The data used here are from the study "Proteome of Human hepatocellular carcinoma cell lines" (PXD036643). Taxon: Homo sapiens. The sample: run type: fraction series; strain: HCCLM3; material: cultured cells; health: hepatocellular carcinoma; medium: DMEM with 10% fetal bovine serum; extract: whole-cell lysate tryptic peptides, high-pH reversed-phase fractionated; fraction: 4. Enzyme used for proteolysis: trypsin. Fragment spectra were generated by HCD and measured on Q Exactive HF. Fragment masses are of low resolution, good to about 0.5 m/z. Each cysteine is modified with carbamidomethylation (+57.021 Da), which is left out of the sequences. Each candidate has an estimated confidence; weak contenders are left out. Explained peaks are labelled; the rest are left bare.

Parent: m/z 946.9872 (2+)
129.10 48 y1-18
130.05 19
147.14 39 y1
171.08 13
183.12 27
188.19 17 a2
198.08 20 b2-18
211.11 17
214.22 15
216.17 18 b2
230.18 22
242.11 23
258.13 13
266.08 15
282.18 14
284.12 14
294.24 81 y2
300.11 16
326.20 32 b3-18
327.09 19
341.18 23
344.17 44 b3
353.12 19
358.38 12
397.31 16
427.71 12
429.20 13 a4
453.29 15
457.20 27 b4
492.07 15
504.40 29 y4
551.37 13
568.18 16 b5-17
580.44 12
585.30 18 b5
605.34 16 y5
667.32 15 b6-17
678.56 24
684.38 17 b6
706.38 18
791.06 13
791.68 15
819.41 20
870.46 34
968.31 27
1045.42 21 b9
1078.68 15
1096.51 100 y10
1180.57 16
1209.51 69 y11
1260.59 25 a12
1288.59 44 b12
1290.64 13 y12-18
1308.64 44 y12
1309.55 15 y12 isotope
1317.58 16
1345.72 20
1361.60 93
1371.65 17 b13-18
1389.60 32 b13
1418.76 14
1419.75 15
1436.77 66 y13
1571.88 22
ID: NTQIQVLPEGGETPIFK and a sodium ion in place of a proton (+21.982 Da), position not fixed by the fragments
Confidence in the match: probable
Source protein: Scinderin (SCIN, Q9Y6U3)
Position in protein: 325-341